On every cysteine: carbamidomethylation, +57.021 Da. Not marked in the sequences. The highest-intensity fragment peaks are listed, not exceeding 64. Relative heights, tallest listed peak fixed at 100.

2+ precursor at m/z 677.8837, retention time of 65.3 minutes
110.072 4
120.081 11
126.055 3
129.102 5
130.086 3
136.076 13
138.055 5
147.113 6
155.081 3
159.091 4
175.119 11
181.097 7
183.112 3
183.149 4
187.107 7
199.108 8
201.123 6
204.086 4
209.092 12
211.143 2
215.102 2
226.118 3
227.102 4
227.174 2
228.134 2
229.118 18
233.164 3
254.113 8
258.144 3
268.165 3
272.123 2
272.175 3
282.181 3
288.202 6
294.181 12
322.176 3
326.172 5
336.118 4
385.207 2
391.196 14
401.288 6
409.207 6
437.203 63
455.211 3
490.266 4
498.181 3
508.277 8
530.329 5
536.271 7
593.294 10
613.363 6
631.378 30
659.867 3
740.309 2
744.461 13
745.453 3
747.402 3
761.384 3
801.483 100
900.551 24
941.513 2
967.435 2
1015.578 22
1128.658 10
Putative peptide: EPLDVGITEIIR
Probability correct: 99%
Not ruled out: none
PTMs: none | Chemical formula: C60H103N15O20 | Calculated monoisotopic mass: 1353.7504 Da | Matched intensity: 71% | Cleavages seen: 11 of 11
Peaks accounted for:
* 801.483 = y7
* 437.203 = b4-H2O
* 631.378 = y5
* 900.551 = y8
* 1015.578 = y9
* 229.118 = int(LD)
* 744.461 = y6
* 209.092 = b2-H2O
* 175.119 = y1
* 1128.658 = y10
* 593.294 = b6-H2O
* 199.108 = a2
* 536.271 = b5-H2O
* 187.107 = int(DV-CO)
* 613.363 = y11^2+
* 401.288 = y3
* 288.202 = y2
* 201.123 = int(LD-CO)
* 326.172 = int(PLD)
* 530.329 = y4
* 183.149 = int(PL-CO)
* 227.102 = b2
* 455.211 = b4
* 322.176 = b3-H2O
* 272.123 = int(DVG)
* 385.207 = int(LDVG)
* 215.102 = int(DV)
* 211.143 = int(PL)
* 227.174 = int(II)

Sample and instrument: Species of origin: Psylliodes chrysocephalus. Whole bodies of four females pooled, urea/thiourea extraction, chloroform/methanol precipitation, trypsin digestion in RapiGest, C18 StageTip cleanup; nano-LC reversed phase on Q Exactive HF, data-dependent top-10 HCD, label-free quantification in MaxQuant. Sample details: material: whole body, adult females (pool of 4). Protein cleavage by trypsin. The data were collected using HCD fragmentation.